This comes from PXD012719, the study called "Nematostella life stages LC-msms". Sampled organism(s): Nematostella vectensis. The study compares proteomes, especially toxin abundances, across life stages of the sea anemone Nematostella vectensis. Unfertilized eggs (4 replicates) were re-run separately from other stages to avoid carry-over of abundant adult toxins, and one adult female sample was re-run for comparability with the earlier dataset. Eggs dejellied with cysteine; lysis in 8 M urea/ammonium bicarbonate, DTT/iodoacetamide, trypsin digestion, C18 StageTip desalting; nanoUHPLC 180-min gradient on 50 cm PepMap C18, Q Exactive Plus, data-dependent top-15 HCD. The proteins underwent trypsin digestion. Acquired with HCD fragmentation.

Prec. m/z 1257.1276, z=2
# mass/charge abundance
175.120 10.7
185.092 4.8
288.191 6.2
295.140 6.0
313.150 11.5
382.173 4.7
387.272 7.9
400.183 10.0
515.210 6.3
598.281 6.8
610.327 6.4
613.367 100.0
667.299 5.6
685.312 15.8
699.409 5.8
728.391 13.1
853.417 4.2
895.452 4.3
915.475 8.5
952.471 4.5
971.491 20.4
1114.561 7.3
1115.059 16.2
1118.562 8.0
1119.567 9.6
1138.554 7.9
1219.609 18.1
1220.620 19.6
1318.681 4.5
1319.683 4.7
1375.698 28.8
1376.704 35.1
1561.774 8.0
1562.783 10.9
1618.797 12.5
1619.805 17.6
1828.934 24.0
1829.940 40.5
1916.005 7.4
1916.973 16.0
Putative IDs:
1) AVDPSQSPLGWGVTFGWDPELVR | high
Molecular formula: C116H169N29O34
Calculated monoisotopic mass: 2512.2387 Da
Matched intensity: 88%
Cleavages seen: 14 of 22
Precursor neutral mass: 2512.241 Da
Termini: one end was not made by the enzyme
Order not shown by the fragments: A1-D3, P4-Q6, P8-L9, G16-W17, P19-E20, L21-V22
Annotation: 613.37 -> y5, 1829.94 -> y16 isotope, 1376.70 -> y12 isotope, 1375.70 -> y12, 1828.93 -> y16, 971.49 -> y8, 1220.62 -> y10 isotope, 1219.61 -> y10, 1619.81 -> y14 isotope, 1115.06 -> y20++ isotope, 685.31 -> b7, 728.39 -> y6, 1618.80 -> y14, 313.15 -> internal PSQ, 1562.78 -> y13 isotope, 175.12 -> y1, 400.18 -> internal PSQS, 1119.57 -> y9 isotope, 1561.77 -> y13, 1118.56 -> y9, 387.27 -> y3, 1138.55 -> b11, 1114.56 -> y20++, 598.28 -> b6, 295.14 -> internal PSQ-H2O, 667.30 -> b7-H2O, 185.09 -> internal PS, 1319.68 -> y11 isotope, 952.47 -> b10, 1318.68 -> y11, 895.45 -> b9